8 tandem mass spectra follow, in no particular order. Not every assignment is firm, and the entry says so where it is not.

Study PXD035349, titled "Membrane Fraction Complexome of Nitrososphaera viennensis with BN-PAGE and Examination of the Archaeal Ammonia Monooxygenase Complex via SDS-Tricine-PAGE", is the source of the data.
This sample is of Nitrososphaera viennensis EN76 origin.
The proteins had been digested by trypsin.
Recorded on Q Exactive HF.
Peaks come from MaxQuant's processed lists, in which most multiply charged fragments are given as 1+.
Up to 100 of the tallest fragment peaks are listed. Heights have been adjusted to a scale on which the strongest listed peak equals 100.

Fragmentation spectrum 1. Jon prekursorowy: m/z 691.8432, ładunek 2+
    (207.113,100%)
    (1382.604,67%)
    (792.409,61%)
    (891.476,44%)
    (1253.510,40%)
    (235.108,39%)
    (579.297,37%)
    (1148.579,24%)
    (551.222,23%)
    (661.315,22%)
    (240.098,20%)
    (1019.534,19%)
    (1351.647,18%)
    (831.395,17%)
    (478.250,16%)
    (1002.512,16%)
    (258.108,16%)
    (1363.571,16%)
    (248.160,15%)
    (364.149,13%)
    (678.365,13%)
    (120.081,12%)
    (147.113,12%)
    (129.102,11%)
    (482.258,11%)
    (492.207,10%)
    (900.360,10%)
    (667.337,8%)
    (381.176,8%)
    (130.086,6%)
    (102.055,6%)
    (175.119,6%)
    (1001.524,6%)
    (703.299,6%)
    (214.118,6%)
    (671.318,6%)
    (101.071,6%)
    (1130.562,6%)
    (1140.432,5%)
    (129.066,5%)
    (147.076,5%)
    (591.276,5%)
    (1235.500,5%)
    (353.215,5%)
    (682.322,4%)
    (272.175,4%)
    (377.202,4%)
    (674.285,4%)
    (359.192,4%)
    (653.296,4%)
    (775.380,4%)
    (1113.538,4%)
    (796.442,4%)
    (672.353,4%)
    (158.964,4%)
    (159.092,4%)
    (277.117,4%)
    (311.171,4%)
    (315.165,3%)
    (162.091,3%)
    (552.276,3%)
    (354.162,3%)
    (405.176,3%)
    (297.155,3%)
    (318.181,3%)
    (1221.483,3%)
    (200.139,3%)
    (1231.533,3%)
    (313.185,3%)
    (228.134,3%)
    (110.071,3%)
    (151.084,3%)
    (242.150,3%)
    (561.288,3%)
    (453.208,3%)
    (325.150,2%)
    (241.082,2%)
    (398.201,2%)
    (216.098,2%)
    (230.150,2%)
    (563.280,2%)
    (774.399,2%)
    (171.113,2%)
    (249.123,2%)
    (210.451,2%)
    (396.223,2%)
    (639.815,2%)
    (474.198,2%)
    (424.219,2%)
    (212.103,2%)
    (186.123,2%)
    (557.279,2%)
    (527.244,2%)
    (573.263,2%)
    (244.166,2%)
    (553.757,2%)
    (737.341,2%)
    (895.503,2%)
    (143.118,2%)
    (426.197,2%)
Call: SFEQVNVTTETK
Confidence in the match: high
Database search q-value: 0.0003; Protein match: Zinc-ribbon domain-containing protein (NVIE_018880, A0A060HRI8); Organism: Nitrososphaera viennensis
Interpreted peaks: 101.071: immonium Q | 102.055: immonium E | 120.081: immonium F | 129.102: y1-H2O | 130.086: y1-NH3 | 147.113: y1 | 186.123: internal-VN-CO | 200.139: internal-QV-CO | 207.113: a2 | 214.118: internal-VN | 228.134: internal-QV | 230.150: y2-H2O | 235.108: b2 | 240.098: internal-EQ-H2O | 248.160: y2 | 249.123: internal-FE-CO | 258.108: internal-EQ | 277.117: internal-FE | 297.155: internal-NVT-H2O | 313.185: internal-VNV | 315.165: internal-NVT | 359.192: y3-H2O | 364.149: b3 | 377.202: y3 | 405.176: internal-FEQ | 474.198: b4-H2O | 478.250: y4 | 492.207: b4 | 561.288: y5-H2O | 563.280: a5 | 573.263: b5-H2O | 579.297: y5 | 591.276: b5 | 639.815: y11-NH3++ | 678.365: y6 | 774.399: y7-H2O | 775.380: y7-NH3 | 792.409: y7 | 891.476: y8 | 1001.524: y9-H2O | 1002.512: y9-NH3 | 1019.534: y9 | 1130.562: y10-H2O | 1148.579: y10

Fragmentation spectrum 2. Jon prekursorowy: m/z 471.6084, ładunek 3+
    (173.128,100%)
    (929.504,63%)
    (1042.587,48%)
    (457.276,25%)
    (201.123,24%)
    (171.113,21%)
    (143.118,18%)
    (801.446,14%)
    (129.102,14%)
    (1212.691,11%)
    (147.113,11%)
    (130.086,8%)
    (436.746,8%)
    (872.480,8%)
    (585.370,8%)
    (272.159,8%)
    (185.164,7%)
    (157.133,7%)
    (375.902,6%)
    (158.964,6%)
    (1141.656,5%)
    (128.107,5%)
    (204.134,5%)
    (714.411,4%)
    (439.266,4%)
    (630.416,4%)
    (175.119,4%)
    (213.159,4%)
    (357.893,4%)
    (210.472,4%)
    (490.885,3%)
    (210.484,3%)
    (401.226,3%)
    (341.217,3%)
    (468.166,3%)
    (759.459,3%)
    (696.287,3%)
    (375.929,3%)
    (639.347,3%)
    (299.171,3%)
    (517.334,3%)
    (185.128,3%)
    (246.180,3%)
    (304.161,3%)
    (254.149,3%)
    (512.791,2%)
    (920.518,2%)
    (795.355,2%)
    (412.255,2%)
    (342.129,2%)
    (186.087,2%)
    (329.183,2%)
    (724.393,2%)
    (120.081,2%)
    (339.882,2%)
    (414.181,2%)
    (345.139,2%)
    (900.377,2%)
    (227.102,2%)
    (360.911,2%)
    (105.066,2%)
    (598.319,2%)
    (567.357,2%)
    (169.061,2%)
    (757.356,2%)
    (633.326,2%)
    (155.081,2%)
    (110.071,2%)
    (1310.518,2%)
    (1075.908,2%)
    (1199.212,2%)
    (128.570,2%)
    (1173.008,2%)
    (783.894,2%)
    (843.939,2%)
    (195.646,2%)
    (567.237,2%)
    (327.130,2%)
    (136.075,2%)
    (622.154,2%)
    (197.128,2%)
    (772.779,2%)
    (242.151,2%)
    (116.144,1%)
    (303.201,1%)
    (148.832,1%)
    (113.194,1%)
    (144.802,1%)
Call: SIAVIGASEKPGVGK
Confidence in the match: high
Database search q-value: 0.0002; Protein match: Acetyl-CoA synthetase (ADP-forming) (NVIE_024650, A0A060HJJ1); Organism: Nitrososphaera viennensis
Interpreted peaks: 129.102: y1-H2O | 130.086: y1-NH3 | 143.118: internal-AV-CO | 147.113: y1 | 155.081: internal-PG | 157.133: internal-IA-CO | 171.113: internal-AV | 173.128: a2 | 185.128: internal-IA | 185.164: internal-VI-CO | 201.123: b2 | 204.134: y2 | 213.159: internal-VI | 242.151: internal-IGA | 254.149: b3-H2O | 272.159: b3 | 303.201: y3 | 329.183: internal-IGAS | 341.217: internal-AVIG | 345.139: internal-GASE | 401.226: y8++ | 436.746: y9++ | 457.276: y5 | 512.791: y11-H2O++ | 585.370: y6 | 714.411: y7 | 801.446: y8 | 872.480: y9 | 929.504: y10 | 1042.587: y11 | 1141.656: y12 | 1212.691: y13

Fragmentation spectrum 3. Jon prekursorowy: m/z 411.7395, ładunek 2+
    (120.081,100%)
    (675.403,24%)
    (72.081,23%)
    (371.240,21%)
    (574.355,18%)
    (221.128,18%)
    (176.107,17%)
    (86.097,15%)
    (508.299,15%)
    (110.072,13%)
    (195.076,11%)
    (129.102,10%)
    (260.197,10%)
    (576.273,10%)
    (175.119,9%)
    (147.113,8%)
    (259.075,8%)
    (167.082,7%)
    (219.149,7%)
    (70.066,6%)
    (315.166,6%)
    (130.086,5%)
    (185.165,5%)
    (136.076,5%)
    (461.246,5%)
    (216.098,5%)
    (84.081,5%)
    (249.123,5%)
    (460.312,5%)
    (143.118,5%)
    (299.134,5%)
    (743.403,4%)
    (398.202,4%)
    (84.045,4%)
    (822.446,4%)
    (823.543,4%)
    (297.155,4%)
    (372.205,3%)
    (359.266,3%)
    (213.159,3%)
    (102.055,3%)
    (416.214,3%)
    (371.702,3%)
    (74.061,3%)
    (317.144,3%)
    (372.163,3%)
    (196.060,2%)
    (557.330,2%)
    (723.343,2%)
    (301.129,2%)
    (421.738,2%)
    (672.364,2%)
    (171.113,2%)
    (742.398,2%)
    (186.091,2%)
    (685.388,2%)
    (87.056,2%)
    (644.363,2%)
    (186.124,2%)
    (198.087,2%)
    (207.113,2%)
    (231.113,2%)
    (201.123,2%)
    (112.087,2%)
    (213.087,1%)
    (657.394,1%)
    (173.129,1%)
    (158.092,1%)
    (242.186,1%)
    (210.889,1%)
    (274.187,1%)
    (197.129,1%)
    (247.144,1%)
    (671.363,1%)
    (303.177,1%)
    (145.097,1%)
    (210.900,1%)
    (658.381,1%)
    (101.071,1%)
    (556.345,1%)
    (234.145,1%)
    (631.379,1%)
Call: FTNTVLK
Confidence in the match: high
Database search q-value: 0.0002; Protein match: Peptide/opine/nickel ABC uptake transporter, permease protein (appB, A0A060HH10); Organism: Nitrososphaera viennensis
Interpreted peaks: 72.081: immonium V | 74.061: immonium T | 84.081: immonium K-NH3 | 86.097: immonium L/I | 87.056: immonium N | 120.081: immonium F | 129.102: y1-H2O | 130.086: y1-NH3 | 147.113: y1 | 173.129: internal-TV-CO | 185.165: internal-VL-CO | 198.087: internal-TN-H2O | 201.123: internal-TV | 213.159: internal-VL | 216.098: internal-TN | 221.128: a2 | 231.113: b2-H2O | 242.186: y2-H2O | 249.123: b2 | 260.197: y2 | 297.155: internal-NTV-H2O | 299.134: internal-TNT-H2O | 315.166: internal-NTV | 317.144: internal-TNT | 359.266: y3 | 416.214: internal-TNTV | 460.312: y4 | 556.345: y5-H2O | 557.330: y5-NH3 | 574.355: y5 | 657.394: y6-H2O | 658.381: y6-NH3 | 675.403: y6

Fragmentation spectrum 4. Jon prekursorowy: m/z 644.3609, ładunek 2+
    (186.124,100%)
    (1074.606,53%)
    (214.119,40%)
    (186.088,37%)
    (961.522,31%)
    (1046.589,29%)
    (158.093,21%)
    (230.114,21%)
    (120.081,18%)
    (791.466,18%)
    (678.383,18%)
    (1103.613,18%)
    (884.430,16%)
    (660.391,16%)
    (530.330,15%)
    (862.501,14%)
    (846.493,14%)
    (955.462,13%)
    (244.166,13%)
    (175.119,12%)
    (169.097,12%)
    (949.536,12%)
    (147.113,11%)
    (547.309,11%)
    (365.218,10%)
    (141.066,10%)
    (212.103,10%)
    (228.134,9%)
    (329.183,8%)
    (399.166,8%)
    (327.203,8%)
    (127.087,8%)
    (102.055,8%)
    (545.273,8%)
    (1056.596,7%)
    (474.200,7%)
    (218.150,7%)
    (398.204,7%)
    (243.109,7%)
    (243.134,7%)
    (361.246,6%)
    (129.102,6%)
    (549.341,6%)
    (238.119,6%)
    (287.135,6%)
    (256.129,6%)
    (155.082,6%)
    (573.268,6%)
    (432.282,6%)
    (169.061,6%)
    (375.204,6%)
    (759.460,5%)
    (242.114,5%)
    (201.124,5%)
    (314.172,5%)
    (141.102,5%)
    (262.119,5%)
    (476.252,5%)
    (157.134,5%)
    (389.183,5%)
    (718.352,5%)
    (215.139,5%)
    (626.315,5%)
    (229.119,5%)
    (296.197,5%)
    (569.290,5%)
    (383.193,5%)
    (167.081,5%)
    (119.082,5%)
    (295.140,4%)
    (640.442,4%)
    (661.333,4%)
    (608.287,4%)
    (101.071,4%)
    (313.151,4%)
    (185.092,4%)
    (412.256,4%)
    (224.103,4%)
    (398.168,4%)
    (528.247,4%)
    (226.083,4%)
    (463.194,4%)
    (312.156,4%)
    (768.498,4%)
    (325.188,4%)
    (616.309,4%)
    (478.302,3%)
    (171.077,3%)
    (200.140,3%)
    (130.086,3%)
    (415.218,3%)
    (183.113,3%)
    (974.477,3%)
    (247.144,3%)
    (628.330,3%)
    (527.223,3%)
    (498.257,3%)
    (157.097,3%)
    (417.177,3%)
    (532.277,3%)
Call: NVLDSVIDATLK
Confidence in the match: high
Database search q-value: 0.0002; Protein match: Putative Mg-chelatase subunit (NVIE_008220, A0A060HIB4); Organism: Nitrososphaera viennensis
Interpreted peaks: 129.102: y1-H2O | 130.086: y1-NH3 | 147.113: y1 | 186.124: a2 | 214.119: b2 | 327.203: b3 | 361.246: y3 | 415.218: internal-VLDS | 432.282: y4 | 547.309: y5 | 628.330: b6 | 660.391: y6 | 759.460: y7 | 846.493: y8 | 961.522: y9 | 1056.596: y10-H2O | 1074.606: y10

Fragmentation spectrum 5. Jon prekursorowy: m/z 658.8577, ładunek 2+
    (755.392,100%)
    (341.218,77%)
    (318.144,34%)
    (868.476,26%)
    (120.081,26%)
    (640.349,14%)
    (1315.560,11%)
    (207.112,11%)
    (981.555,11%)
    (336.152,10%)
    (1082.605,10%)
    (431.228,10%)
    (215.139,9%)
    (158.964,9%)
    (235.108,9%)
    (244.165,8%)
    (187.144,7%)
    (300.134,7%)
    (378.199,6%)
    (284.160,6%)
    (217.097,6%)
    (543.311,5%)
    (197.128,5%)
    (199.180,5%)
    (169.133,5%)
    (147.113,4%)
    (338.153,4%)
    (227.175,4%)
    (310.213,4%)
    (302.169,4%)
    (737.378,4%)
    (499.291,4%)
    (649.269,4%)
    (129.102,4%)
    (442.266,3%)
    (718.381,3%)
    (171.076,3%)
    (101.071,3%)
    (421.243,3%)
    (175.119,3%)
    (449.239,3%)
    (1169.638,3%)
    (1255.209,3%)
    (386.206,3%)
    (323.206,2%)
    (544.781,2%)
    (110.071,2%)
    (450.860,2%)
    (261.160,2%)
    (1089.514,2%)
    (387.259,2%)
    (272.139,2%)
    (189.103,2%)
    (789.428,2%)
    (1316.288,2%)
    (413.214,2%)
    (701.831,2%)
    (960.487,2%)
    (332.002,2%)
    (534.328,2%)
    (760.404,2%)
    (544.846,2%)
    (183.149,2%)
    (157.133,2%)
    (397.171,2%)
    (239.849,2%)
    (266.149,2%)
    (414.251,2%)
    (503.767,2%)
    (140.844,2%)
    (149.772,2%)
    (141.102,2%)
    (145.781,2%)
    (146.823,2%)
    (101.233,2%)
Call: FSTLLPDTTPPK
Confidence in the match: high
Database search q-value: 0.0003; Protein match: Putative subtilase family protein (NVIE_029250, A0A060HNZ2); Organism: Nitrososphaera viennensis
Interpreted peaks: 120.081: immonium F | 129.102: y1-H2O | 147.113: y1 | 187.144: internal-TL-CO | 197.128: internal-TL-H2O | 199.180: internal-LL-CO | 207.112: a2 | 215.139: internal-TL | 217.097: b2-H2O | 227.175: internal-LL | 235.108: b2 | 244.165: y2 | 284.160: internal-STL-H2O | 302.169: internal-STL | 318.144: b3-H2O | 323.206: y3-H2O | 336.152: b3 | 341.218: y3 | 378.199: y7++ | 421.243: a4 | 431.228: b4-H2O | 442.266: y4 | 449.239: b4 | 543.311: y5 | 737.378: y7-H2O | 755.392: y7 | 868.476: y8 | 981.555: y9 | 1082.605: y10 | 1169.638: y11

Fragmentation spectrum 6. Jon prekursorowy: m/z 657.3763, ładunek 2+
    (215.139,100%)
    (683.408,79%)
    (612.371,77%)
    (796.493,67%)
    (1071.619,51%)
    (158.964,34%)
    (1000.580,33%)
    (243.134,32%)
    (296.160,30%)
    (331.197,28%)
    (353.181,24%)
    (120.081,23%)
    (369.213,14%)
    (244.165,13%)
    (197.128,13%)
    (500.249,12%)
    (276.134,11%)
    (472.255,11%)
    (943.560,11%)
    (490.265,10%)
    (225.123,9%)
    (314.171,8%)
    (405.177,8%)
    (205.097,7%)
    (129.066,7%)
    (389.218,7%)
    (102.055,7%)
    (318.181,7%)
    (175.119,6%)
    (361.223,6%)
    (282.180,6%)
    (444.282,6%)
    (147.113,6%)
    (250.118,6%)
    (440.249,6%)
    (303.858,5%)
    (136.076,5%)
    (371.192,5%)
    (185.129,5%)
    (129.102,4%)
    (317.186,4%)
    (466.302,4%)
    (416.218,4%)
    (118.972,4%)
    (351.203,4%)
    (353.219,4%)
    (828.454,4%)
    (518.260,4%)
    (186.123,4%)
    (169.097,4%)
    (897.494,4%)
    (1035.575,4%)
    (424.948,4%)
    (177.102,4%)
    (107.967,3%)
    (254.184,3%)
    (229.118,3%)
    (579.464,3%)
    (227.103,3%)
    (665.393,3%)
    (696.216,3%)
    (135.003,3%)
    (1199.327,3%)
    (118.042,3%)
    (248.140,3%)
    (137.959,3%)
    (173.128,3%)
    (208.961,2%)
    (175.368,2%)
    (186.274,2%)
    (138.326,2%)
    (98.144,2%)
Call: EIAGFIAPAISPK
Confidence in the match: high
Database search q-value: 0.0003; Protein match: Sec-independent protein translocase protein TatC (tatC, A0A060HQH9); Organism: Nitrososphaera viennensis
Interpreted peaks: 102.055: a1 | 120.081: immonium F | 129.066: internal-AG | 129.102: y1-H2O | 147.113: y1 | 169.097: internal-AP | 177.102: internal-GF-CO | 185.129: internal-IA | 205.097: internal-GF | 215.139: a2 | 225.123: b2-H2O | 243.134: b2 | 244.165: y2 | 276.134: internal-AGF | 282.180: internal-IAP | 296.160: b3-H2O | 314.171: b3 | 318.181: internal-GFI | 331.197: y3 | 353.181: b4-H2O | 353.219: internal-IAPA | 369.213: internal-PAIS | 371.192: b4 | 389.218: internal-IAGF | 444.282: y4 | 490.265: a5 | 500.249: b5-H2O | 518.260: b5 | 612.371: y6 | 665.393: y7-H2O | 683.408: y7 | 796.493: y8 | 943.560: y9 | 1000.580: y10 | 1071.619: y11

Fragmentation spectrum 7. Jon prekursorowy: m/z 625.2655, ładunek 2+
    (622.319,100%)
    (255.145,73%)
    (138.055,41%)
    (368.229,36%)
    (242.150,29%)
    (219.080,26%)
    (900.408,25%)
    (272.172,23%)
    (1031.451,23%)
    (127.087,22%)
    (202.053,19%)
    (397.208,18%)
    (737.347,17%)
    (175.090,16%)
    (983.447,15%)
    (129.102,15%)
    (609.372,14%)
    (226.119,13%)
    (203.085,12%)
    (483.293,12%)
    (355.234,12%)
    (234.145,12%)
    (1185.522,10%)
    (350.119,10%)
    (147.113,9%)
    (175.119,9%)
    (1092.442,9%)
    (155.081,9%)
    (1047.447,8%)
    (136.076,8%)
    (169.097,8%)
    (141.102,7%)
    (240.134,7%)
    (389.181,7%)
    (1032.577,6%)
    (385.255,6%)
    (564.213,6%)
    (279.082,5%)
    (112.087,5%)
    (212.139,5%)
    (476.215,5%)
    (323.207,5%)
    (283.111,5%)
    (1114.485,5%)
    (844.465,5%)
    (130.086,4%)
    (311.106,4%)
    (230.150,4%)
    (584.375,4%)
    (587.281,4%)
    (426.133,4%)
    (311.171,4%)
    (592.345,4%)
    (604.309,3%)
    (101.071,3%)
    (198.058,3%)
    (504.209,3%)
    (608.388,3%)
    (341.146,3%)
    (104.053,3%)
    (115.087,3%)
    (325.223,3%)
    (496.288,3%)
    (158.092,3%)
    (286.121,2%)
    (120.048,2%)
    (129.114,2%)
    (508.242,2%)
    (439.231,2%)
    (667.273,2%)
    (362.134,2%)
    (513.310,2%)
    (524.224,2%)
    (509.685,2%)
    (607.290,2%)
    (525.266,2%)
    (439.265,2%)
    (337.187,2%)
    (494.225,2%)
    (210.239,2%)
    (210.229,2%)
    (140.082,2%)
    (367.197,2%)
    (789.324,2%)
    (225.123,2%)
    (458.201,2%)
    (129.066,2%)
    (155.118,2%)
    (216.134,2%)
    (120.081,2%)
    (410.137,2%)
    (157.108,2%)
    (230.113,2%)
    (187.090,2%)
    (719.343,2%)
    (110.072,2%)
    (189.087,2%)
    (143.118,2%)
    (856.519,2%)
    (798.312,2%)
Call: AM[Oxidation]MYDPQYSK
Confidence in the match: medium
Other possibilities: AMM[Oxidation]YDPQYSK (very low)
The doubt is over which residue is modified.
Protein match: DUF373 family protein (NVIE_017130, A0A060HR39); Organism: Nitrososphaera viennensis
Interpreted peaks, assuming the first: 101.071: immonium Q | 104.053: immonium M | 129.102: y1-H2O | 130.086: y1-NH3 | 136.076: immonium Y | 147.113: y1 | 155.081: b2-CH4SO | 216.134: y2-H2O | 219.080: b2 | 234.145: y2 | 286.121: b3-CH4SO | 341.146: internal-DPQ | 350.119: b3 | 389.181: internal-PQY | 397.208: y3 | 410.137: internal-MYD | 476.215: internal-PQYS | 504.209: internal-YDPQ | 508.242: y4-NH3 | 525.266: y4 | 564.213: b5-CH4SO | 604.309: y5-H2O | 622.319: y5 | 737.347: y6 | 789.324: b7-CH4SO | 900.408: y7 | 1031.451: y8 | 1114.485: y9-CH4SO

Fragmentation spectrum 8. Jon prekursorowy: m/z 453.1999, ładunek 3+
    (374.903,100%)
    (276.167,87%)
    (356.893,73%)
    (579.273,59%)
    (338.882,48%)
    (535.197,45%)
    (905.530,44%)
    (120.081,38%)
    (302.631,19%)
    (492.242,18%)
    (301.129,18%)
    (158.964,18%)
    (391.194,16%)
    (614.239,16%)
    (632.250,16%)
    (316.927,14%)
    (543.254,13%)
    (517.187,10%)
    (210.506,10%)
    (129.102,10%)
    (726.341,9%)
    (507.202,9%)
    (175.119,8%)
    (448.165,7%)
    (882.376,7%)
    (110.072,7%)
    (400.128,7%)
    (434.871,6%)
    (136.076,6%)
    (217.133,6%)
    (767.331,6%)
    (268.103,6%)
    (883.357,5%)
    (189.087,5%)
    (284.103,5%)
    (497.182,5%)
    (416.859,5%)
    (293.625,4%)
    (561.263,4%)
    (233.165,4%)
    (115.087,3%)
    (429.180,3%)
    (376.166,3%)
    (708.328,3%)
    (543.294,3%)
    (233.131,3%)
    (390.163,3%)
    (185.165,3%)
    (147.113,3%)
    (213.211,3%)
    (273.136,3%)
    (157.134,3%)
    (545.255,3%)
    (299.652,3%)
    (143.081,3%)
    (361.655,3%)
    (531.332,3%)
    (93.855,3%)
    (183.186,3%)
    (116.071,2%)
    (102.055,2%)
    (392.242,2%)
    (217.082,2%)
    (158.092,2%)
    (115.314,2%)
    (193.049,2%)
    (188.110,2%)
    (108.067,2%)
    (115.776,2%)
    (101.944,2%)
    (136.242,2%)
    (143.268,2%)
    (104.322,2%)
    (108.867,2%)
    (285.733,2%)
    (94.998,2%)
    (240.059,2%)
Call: YHM[Oxidation]SPFSTDTR
Confidence in the match: high
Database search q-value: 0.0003; Protein match: Exosome complex component Rrp41 (ecx1, A0A060HEZ9); Organism: Nitrososphaera viennensis
Interpreted peaks: 110.072: immonium H | 120.081: immonium F | 136.076: immonium Y | 158.092: y1-NH3 | 175.119: y1 | 189.087: internal-ST | 217.082: internal-TD | 268.103: b4++ | 273.136: a2 | 276.167: y2 | 301.129: b2 | 390.163: b6++ | 391.194: y3 | 448.165: b3 | 492.242: y4 | 507.202: a4 | 517.187: b4-H2O | 535.197: b4 | 561.263: y5-H2O | 579.273: y5 | 614.239: b5-H2O | 632.250: b5 | 708.328: y6-H2O | 726.341: y6